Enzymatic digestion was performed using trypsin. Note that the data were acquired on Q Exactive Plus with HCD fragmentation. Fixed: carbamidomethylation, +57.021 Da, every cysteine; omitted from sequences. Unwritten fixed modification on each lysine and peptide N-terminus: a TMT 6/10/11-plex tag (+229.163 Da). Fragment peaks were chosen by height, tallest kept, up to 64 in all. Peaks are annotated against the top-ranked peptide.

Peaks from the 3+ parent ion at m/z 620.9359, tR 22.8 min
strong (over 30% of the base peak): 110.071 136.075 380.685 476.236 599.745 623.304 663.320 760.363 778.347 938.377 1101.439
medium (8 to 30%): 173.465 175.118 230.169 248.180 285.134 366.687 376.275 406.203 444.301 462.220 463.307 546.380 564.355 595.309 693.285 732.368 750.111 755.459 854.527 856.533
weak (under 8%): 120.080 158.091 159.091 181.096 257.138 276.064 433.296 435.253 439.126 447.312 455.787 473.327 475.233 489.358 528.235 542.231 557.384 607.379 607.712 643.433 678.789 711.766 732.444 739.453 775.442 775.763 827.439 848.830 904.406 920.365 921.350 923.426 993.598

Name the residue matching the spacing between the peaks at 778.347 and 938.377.
Difference 160.030, in line with cysteine (C) with carbamidomethylation (residue mass 160.031).

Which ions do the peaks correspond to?
175.118 y1; 406.203 y4; 663.320 y6; 778.347 y7; 938.377 y8; 1101.439 y9; 693.285 y11++; 476.236 b2; 623.304 b3; 760.363 b4; 380.685 b4++; 923.426 b5; 462.220 b5++; 542.231 b6++; 599.745 b7++; 158.091 y1-NH3; 920.365 y8-H2O; 921.350 y8-NH3; 595.309 a3; 732.368 a4; 257.138 internal-FH-CO; 276.064 internal-CD; 285.134 internal-FH; 439.126 internal-YCD; 110.071 H immonium; 120.080 F immonium; 136.075 Y immonium; 159.091 W immonium; 230.169 cleaved tag

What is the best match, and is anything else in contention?
MDFHYCDWAGSSR 99%

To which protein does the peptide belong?
Large ribosomal subunit protein mL43 (CTHT_0025660, G0S614, Chaetomium thermophilum), residues 26 to 38.